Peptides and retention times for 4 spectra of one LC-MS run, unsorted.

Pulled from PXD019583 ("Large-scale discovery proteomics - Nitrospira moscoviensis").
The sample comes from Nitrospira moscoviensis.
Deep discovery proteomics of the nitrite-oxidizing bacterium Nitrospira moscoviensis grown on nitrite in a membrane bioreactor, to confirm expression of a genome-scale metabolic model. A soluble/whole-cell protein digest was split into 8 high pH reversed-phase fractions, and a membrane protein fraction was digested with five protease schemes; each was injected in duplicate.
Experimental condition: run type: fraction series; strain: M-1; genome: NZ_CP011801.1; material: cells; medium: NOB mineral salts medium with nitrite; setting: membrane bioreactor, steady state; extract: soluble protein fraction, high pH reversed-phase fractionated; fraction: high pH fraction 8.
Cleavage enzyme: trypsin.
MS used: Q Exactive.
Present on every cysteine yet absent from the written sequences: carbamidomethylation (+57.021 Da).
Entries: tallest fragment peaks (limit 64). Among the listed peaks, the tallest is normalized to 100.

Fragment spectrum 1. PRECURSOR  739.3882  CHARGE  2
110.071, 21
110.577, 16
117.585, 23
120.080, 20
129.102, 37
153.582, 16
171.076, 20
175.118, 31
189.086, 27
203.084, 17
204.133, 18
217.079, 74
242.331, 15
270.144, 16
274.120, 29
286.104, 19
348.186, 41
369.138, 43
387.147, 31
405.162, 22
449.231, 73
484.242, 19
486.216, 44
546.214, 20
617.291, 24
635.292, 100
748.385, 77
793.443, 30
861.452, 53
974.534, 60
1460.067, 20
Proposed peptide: TDSTVLILGETGSGK
Posterior probability: 0.99
Fragment matches:
y_2	204.133
y_4	348.186
y_5	449.231
y_7	635.292
y_8	748.385
y_9	861.452
y_10	974.534
b_2	217.079
b_4	405.162
y_1-H2O	129.102
y_7-H2O	617.291
b_3-H2O	286.104
b_4-H2O	387.147
b_5-H2O	486.216
a_2	189.086
tR = 53.5 min

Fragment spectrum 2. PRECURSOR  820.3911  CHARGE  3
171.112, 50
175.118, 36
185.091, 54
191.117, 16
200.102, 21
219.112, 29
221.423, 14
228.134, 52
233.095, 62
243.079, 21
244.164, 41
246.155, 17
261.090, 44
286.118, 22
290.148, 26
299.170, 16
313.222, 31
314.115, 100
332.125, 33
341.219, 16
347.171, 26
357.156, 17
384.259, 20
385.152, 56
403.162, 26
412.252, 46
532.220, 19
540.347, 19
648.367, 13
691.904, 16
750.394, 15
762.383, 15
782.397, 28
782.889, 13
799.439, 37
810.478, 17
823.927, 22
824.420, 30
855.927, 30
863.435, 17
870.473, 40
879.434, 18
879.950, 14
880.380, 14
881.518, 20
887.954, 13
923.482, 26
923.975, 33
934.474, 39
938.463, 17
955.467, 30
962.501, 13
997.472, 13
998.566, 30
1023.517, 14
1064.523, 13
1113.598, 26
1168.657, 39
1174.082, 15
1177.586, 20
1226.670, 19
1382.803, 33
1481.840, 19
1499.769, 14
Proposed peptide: EMAAFAQFGSELDKATQM[Oxidation]QLAR
Posterior probability: 0.99
Fragment matches:
y_1	175.118
y_2	246.155
y_6	762.383
y_7	863.435
y_8	934.474
y_10	1177.586
y_14²⁺	782.397
y_15²⁺	855.927
y_17²⁺	955.467
y_19²⁺	1064.523
b_2	261.090
b_3	332.125
b_4	403.162
y_7-CH4SO	799.439
y_8-CH4SO	870.473
y_9-CH4SO	998.566
y_10-CH4SO	1113.598
y_14-CH4SO	1499.769
y_14-CH4SO²⁺	750.394
y_15-CH4SO²⁺	823.927
b_2-H2O	243.079
b_3-H2O	314.115
b_4-H2O	385.152
b_5-H2O	532.220
a_2	233.095
int AAF	290.148
int FAQ	347.171
tR = 89.5 min

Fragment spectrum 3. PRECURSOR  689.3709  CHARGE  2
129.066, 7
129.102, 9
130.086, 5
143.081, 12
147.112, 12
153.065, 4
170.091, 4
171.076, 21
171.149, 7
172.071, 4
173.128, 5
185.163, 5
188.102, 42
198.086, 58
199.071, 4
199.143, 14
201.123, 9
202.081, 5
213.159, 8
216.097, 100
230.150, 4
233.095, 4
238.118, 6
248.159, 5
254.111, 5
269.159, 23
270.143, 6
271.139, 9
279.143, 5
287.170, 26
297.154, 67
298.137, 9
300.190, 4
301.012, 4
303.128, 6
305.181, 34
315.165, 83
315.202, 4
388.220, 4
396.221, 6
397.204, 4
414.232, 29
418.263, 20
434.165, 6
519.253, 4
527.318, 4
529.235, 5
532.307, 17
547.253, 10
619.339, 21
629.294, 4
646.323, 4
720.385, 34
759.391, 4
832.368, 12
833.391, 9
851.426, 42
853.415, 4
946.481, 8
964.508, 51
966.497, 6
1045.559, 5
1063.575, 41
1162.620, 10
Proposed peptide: NTVVIMTSNIGTK
Posterior probability: 0.99
Fragment matches:
y_1	147.112
y_2	248.159
y_3	305.181
y_4	418.263
y_5	532.307
y_6	619.339
y_7	720.385
y_8	851.426
y_9	964.508
y_10	1063.575
b_2	216.097
b_3	315.165
b_4	414.232
b_5	527.318
y_1-H2O	129.102
y_1-NH3	130.086
y_2-H2O	230.150
y_10-H2O	1045.559
b_2-H2O	198.086
b_2-NH3	199.071
b_3-H2O	297.154
b_3-NH3	298.137
b_4-H2O	396.221
b_4-NH3	397.204
a_2	188.102
a_3	287.170
int VV-CO	171.149
int TV-CO	173.128
int VI-CO	185.163
int VV	199.143
int TV	201.123
int SN	202.081
int VI	213.159
int MT	233.095
int TVV	300.190
int TSN	303.128
tR = 45.5 min

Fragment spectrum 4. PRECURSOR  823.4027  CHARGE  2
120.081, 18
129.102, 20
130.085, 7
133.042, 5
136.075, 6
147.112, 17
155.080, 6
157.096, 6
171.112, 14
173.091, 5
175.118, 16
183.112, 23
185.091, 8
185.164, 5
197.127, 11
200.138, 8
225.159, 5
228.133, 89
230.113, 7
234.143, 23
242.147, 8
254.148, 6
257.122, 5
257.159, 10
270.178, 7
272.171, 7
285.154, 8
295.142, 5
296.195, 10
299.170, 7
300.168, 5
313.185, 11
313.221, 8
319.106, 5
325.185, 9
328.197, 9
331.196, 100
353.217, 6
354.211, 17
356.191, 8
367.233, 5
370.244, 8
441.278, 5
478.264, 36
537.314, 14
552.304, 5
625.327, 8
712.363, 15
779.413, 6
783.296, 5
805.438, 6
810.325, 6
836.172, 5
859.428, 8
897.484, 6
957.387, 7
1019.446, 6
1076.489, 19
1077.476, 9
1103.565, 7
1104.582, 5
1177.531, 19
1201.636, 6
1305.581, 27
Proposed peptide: AGVLGATGCFSFFPSK
Posterior probability: 0.99
Fragment matches:
y_1	147.112
y_2	234.143
y_3	331.196
y_4	478.264
y_5	625.327
y_6	712.363
y_7	859.428
y_8	1019.446
y_9	1076.489
y_10	1177.531
y_12	1305.581
b_3	228.133
y_1-H2O	129.102
y_1-NH3	130.085
y_3-H2O	313.185
b_7-H2O	552.304
a_3	200.138
int AT-H2O	155.080
int GV	157.096
int LG	171.112
int AT	173.091
int PS	185.091
int GAT	230.113
int LGA	242.147
int GVL	270.178
int FF	295.142
int TGC	319.106
immonium F	120.081
immonium C(cam)	133.042
tR = 86.4 min